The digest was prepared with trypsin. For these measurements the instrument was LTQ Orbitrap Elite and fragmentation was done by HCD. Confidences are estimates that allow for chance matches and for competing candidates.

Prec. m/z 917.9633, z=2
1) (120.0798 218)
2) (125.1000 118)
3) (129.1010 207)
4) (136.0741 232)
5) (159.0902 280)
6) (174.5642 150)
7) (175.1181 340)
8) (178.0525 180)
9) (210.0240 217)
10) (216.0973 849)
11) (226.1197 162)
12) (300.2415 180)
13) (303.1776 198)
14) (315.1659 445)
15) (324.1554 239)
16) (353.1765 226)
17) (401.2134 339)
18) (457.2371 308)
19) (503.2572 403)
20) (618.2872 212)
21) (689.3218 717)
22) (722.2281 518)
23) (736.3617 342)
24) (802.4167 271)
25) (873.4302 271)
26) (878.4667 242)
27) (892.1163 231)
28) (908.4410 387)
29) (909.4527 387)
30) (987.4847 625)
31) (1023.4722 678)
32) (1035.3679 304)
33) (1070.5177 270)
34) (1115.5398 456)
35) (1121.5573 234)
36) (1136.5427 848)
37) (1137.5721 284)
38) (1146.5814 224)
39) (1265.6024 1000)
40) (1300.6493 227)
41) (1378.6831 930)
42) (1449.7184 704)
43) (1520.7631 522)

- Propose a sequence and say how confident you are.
  SQVAALEIDTAFSTPER (0.99)

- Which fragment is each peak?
  y1 175.1181, y3 401.2134, y6 736.3617, y8 908.4410, y9 1023.4722, y11 1265.6024, y12 1378.6831, y13 1449.7184, y14 1520.7631, b2 216.0973, b3 315.1659, b5 457.2371, p-NH3²⁺ 909.4527, imm F 120.0798

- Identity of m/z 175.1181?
  Peak m/z 175.1181 -> y1: the last residue (R), charge 1+.

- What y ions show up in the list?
  y1, y3, y6, y8, y9, y11, y12, y13 and y14.

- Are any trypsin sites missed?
  No missed sites.